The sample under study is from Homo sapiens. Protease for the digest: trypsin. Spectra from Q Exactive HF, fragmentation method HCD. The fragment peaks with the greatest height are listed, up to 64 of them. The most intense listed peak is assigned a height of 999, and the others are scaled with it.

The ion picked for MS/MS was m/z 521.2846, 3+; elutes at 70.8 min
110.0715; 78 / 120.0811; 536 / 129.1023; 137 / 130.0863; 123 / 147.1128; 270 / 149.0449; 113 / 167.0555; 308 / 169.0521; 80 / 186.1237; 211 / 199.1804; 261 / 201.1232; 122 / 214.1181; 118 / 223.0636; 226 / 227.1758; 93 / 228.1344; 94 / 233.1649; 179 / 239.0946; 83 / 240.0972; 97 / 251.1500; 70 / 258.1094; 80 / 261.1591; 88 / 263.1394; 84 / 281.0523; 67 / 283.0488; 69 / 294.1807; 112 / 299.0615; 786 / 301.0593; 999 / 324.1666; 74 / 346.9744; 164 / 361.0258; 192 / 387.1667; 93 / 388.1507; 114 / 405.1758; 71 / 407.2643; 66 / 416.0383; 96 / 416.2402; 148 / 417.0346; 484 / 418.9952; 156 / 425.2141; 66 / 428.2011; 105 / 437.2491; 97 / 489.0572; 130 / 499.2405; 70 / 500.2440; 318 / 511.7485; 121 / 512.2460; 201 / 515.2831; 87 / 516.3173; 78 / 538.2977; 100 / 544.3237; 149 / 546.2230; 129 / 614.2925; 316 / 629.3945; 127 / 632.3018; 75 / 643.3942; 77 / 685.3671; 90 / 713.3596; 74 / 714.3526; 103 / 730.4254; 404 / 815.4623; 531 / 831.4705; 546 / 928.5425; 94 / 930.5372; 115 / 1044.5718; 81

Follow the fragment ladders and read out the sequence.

The precursor sits at m/z 521.2846 with charge 3+, so the neutral mass is 1560.832 Da.

Series: y; read from: C-terminus; start: water plus a proton (19.018):
y1 147.1128: +128.0950 = K
y2 294.1807: +147.0679 = F
y3 407.2643: +113.0836 = L/I
y4 544.3237: +137.0594 = H
y5 643.3942: +99.0705 = V
y6 730.4254: +87.0312 = S
y7 831.4705: +101.0451 = T
y8 930.5372: +99.0667 = V
y9 1044.5718: +114.0346 = N
What is left from the last y ion to MH+: 517.27 = an unresolved gap

b series, read from the N-terminus, beginning at a proton (1.007):
b2 258.1094: +257.1021 = a gap, perhaps A + W, or C(+57.02) + P, or E + Q
b3 405.1758: +147.0664 = F
b5 632.3018: +227.1260 = a gap, perhaps A + R, or L/I + N, or Q + V

The complement of y 1044.5718 lies 113.10 from b 405.1758: L/I

Result: {257.1021}FLNVTSVHLFK, incomplete where a mass is shown. L is written for L/I.

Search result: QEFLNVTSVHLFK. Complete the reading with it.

The gap of 257.1021 is QE, calculated 257.101.
Whole peptide: calculated 1560.830 Da, measured 1560.832.

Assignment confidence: 99%
Peak identities: 147.1128 -> y1; 294.1807 -> y2; 407.2643 -> y3; 544.3237 -> y4; 643.3942 -> y5; 730.4254 -> y6; 831.4705 -> y7; 416.2402 -> y7^2; 930.5372 -> y8; 1044.5718 -> y9; 258.1094 -> b2; 405.1758 -> b3; 632.3018 -> b5; 129.1023 -> y1-18; 130.0863 -> y1-17; 240.0972 -> b2-18; 387.1667 -> b3-18; 388.1507 -> b3-17; 500.2440 -> b4-18; 614.2925 -> b5-18; 713.3596 -> b6-18; 714.3526 -> b6-17; 515.2831 -> parent-18^3; 324.1666 -> internal SVH; 425.2141 -> internal TSVH; 437.2491 -> internal SVHL; 110.0715 -> imm. H; 120.0811 -> imm. F